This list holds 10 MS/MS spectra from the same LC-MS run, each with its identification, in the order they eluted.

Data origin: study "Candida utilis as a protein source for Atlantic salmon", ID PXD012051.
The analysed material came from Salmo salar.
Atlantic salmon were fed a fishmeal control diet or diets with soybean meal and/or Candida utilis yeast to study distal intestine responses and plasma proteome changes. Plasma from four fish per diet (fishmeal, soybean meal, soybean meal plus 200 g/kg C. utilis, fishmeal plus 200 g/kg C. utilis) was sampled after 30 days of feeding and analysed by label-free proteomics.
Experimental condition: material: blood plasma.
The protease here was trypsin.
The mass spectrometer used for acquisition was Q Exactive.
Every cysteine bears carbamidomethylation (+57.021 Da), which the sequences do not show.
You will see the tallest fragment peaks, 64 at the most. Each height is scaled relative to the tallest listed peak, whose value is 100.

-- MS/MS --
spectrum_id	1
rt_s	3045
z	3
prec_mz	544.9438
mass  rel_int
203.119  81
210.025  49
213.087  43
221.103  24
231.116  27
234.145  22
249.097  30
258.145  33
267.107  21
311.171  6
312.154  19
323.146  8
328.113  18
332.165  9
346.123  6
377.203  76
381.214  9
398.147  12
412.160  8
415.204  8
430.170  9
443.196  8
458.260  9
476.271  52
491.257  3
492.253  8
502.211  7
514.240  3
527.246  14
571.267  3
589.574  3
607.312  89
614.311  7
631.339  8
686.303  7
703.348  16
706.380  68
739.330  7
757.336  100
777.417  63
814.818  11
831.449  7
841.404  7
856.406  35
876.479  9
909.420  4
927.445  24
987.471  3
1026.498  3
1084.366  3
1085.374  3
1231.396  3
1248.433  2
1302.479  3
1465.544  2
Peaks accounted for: 213.09 = internal DP, 231.12 = internal VM, 258.15 = y_2-18, 311.17 = b_3-18, 312.15 = b_3-17, 328.11 = internal DPD, 332.17 = internal MVT, 346.12 = internal ETD, 377.20 = y_3, 458.26 = y_4-18, 476.27 = y_4, 527.25 = b_5-18, 607.31 = y_5, 706.38 = y_6, 739.33 = b_7-18, 757.34 = b_7, 777.42 = y_7, 856.41 = b_8, 876.48 = y_8, 927.45 = b_9
Best hit: AKETDPDVAVMVTEK (high)
Molecular formula: C69H117N17O26S
Error: +1.2 ppm
Bonds covered: 6 of 14

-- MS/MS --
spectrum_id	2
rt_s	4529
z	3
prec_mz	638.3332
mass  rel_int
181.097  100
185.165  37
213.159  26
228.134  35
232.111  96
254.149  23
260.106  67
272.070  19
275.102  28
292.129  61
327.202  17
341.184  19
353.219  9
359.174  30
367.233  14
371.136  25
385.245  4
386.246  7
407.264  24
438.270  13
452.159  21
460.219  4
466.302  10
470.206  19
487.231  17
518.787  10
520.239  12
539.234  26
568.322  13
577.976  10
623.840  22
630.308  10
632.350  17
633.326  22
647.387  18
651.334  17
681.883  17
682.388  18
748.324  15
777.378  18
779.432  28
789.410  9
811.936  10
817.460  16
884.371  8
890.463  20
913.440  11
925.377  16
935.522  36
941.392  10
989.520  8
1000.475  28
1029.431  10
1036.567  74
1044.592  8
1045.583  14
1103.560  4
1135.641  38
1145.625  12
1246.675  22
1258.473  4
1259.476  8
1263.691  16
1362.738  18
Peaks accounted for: 275.10 = b_2-17, 292.13 = b_2, 327.20 = internal VVQ, 359.17 = internal CVV, 407.26 = y_3, 452.16 = b_3, 487.23 = internal QCVV, 518.79 = y_9^2+, 520.24 = internal KEDF, 568.32 = y_10^2+, 623.84 = y_11-17^2+, 632.35 = y_11^2+, 633.33 = y_5-18, 651.33 = y_5, 681.88 = y_12^2+, 682.39 = y_12^2+ isotope, 779.43 = y_6, 935.52 = y_8, 1036.57 = y_9, 1135.64 = y_10, 1246.68 = y_11-17, 1263.69 = y_11
Best hit: YQCVVQVTGVKEDFIK (very high)
Molecular formula: C86H137N21O26S
Error: +0.7 ppm
Bonds covered: 10 of 15

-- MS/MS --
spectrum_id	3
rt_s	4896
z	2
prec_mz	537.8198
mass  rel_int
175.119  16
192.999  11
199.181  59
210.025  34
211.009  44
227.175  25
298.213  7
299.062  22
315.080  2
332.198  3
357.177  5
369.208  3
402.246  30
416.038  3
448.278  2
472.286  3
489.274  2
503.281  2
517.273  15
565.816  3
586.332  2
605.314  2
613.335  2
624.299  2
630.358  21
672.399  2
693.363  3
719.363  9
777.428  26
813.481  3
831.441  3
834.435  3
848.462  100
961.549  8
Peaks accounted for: 175.12 = y_1, 199.18 = a_2, 227.18 = b_2, 298.21 = b_3, 332.20 = internal IAF, 357.18 = internal IDQ, 402.25 = y_3, 517.27 = y_4, 613.34 = y_5-17, 630.36 = y_5, 777.43 = y_6, 831.44 = y_7-17, 848.46 = y_7, 961.55 = y_8
Best hit: IIAFIDQVR (very high)
Molecular formula: C50H83N13O13
Error: +1.6 ppm
Bonds covered: 7 of 8

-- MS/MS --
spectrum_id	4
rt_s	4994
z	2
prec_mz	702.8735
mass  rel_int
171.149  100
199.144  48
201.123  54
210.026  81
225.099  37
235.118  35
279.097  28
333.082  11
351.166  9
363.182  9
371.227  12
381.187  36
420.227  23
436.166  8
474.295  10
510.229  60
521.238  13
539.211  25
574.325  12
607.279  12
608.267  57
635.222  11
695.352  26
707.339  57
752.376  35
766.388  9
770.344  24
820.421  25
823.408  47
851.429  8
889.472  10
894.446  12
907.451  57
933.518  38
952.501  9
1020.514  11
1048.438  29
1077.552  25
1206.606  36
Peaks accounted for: 171.15 = a_2, 199.14 = b_2, 371.23 = internal GLSI, 521.24 = y_4, 608.27 = y_5, 707.34 = y_6, 820.42 = y_7, 907.45 = y_8, 1077.55 = y_10, 1206.61 = y_11
Best hit: VVEGLSIVSNMEK (very high)
Molecular formula: C60H105N15O21S
Error: -0.4 ppm
Bonds covered: 7 of 12

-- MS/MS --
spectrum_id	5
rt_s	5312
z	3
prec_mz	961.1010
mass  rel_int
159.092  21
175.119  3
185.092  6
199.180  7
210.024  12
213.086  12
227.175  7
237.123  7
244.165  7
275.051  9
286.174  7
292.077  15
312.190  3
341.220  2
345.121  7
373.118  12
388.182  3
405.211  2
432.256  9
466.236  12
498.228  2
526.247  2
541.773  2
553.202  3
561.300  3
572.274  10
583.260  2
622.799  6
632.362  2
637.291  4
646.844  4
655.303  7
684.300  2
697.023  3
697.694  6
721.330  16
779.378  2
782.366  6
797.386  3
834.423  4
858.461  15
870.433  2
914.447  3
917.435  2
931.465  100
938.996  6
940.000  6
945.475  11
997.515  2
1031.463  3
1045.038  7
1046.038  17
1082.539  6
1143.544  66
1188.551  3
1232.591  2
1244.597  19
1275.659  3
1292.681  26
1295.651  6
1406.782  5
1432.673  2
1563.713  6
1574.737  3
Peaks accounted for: 159.09 = imm W, 175.12 = y_1, 185.09 = b_2-18, 213.09 = internal PD, 388.18 = b_4, 432.26 = y_4, 466.24 = y_8^2+, 498.23 = b_5-18, 561.30 = y_5, 572.27 = y_10^2+, 622.80 = y_11^2+, 655.30 = b_7-17, 721.33 = y_6, 931.47 = y_8, 1143.54 = y_10, 1244.60 = y_11, 1574.74 = y_14
Best hit: TTNAQGVATCTSDGSWTPDPLCEGSIR (high)
Molecular formula: C117H185N35O46S2
Error: +5.5 ppm
Bonds covered: 9 of 26

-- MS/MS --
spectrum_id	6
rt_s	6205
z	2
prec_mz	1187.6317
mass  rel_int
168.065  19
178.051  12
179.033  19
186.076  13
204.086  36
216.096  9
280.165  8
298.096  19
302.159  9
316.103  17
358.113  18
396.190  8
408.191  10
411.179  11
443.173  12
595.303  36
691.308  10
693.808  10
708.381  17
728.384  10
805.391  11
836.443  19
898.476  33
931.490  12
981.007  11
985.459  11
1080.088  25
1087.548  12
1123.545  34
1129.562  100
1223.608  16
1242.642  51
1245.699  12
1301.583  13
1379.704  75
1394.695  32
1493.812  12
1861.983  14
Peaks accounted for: 216.10 = b_2, 396.19 = b_4-18, 691.31 = y_5, 931.49 = y_15^2+, 1080.09 = y_18^2+, 1129.56 = y_9, 1242.64 = y_10, 1245.70 = b_11, 1379.70 = y_11, 1861.98 = y_15
Best hit: SQPTVLQQIHLPIVEQDICR (high)
Molecular formula: C103H172N30O32S
Error: +0.6 ppm
Bonds covered: 6 of 19

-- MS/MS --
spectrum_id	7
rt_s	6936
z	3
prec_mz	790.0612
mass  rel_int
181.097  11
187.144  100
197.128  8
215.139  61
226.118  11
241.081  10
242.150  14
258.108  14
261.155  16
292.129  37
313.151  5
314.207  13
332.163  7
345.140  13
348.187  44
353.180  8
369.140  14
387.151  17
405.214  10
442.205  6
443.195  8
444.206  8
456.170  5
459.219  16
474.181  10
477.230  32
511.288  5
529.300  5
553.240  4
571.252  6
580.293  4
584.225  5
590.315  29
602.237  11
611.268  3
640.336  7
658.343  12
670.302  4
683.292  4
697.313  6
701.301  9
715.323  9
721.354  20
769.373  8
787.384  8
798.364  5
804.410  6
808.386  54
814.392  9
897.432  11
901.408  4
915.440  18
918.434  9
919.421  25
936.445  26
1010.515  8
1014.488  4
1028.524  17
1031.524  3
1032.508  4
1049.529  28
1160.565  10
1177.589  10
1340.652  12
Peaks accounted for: 187.14 = a_2, 197.13 = b_2-18, 215.14 = b_2, 242.15 = internal QI, 258.11 = internal QE, 261.16 = y_2, 292.13 = internal YQ, 314.21 = b_3, 332.16 = internal SML, 345.14 = internal SQE, 348.19 = y_3, 369.14 = internal QEE-18, 387.15 = internal QEE, 405.21 = internal QIY, 444.21 = internal VSQE, 459.22 = y_4-18, 474.18 = internal SQEE, 477.23 = y_4, 511.29 = b_5-18, 529.30 = b_5, 580.29 = y_10-18^2+, 590.32 = y_5, 640.34 = b_6-18, 658.34 = b_6, 721.35 = y_6, 769.37 = b_7-18, 787.38 = b_7, 808.39 = y_7, 897.43 = b_8-18, 915.44 = b_8, 918.43 = y_8-18, 919.42 = y_8-17, 936.45 = y_8, 1010.52 = b_9-18, 1028.52 = b_9, 1031.52 = y_9-18, 1032.51 = y_9-17, 1049.53 = y_9, 1160.57 = y_10-17, 1177.59 = y_10, 1340.65 = y_11
Best hit: TIVSQEEQIYQLQSMLESNK (very high)
Molecular formula: C101H166N26O37S
Error: -0.4 ppm
Bonds covered: 16 of 19

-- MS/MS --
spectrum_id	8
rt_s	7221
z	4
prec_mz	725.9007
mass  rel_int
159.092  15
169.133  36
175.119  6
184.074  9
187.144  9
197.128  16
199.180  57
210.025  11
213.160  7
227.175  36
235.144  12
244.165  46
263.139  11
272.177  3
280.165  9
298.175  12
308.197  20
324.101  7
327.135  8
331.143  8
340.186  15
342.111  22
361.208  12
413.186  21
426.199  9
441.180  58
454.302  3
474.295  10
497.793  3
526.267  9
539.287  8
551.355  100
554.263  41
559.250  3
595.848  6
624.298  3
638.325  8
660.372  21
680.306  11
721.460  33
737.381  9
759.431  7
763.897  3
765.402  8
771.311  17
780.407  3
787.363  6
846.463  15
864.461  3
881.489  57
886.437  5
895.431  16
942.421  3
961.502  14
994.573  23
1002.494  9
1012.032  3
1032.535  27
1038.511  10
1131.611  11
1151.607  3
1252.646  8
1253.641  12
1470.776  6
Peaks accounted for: 159.09 = imm W, 199.18 = a_2, 227.18 = b_2, 340.19 = internal PEL, 361.21 = y_3, 426.20 = internal VYY, 474.30 = y_4, 539.29 = internal LVYY, 660.37 = y_5, 759.43 = y_6, 846.46 = y_7, 961.50 = y_8, 1012.03 = y_18^2+, 1032.54 = y_9, 1131.61 = y_10, 1470.78 = y_13
Best hit: LLVYYILHGEKTPELVADSVWIDVK (high)
Molecular formula: C138H214N30O38
Error: +0.1 ppm
Bonds covered: 11 of 24

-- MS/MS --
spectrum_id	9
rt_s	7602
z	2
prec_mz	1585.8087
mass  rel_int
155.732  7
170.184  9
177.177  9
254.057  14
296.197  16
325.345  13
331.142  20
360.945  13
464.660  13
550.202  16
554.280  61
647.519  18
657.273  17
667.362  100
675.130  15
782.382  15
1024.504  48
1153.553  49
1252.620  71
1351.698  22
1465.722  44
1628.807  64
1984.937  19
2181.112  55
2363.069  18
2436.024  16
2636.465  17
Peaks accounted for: 296.20 = b_3-18, 554.28 = y_4, 667.36 = y_5, 782.38 = y_6, 1024.50 = y_8, 1153.55 = y_9, 1252.62 = y_10, 1351.70 = y_11, 1465.72 = y_12, 1628.81 = y_13
Best hit: VITLDTNFSPVNQLYNVVELEDIHQNR (high)
Molecular formula: C140H220N38O46
Error: -0.5 ppm
Bonds covered: 9 of 26

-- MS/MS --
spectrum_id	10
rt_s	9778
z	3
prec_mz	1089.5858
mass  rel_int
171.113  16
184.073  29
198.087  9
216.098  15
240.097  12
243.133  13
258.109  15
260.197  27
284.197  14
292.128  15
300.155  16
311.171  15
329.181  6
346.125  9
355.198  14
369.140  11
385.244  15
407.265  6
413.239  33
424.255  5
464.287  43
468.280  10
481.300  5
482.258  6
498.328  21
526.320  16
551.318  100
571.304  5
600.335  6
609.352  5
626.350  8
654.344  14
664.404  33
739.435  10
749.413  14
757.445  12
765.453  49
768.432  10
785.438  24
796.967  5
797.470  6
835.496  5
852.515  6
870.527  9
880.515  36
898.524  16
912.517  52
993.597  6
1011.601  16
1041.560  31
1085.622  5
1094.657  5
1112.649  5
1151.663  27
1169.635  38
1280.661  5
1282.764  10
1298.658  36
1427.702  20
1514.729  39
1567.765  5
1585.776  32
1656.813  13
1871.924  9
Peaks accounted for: 171.11 = b_2, 198.09 = internal NT-18, 216.10 = internal NT, 240.10 = internal EQ-18, 243.13 = internal LE, 258.11 = internal EQ, 260.20 = y_2, 284.20 = b_3, 292.13 = internal SGF, 300.16 = internal GLE, 311.17 = internal LNT-18, 329.18 = internal LNT, 346.13 = internal SEE, 385.24 = a_4, 407.27 = y_3, 413.24 = b_4, 464.29 = y_4, 498.33 = a_5, 526.32 = b_5, 551.32 = y_5, 664.40 = y_6, 757.45 = a_8, 765.45 = y_7, 785.44 = b_8, 870.53 = a_9, 880.52 = b_9-18, 898.52 = b_9, 912.52 = y_8, 993.60 = b_10-18, 1011.60 = b_10, 1041.56 = y_9, 1094.66 = b_11-18, 1112.65 = b_11, 1151.66 = b_12-18, 1280.66 = y_11-18, 1282.76 = b_13, 1298.66 = y_11, 1427.70 = y_12, 1514.73 = y_13, 1567.77 = y_14-18, 1585.78 = y_14, 1656.81 = y_15
Best hit: LGLELSATLLTGLLNTAASEEQEFTISGFLK (very high)
Molecular formula: C147H240N34O49
Error: +0.7 ppm
Bonds covered: 22 of 30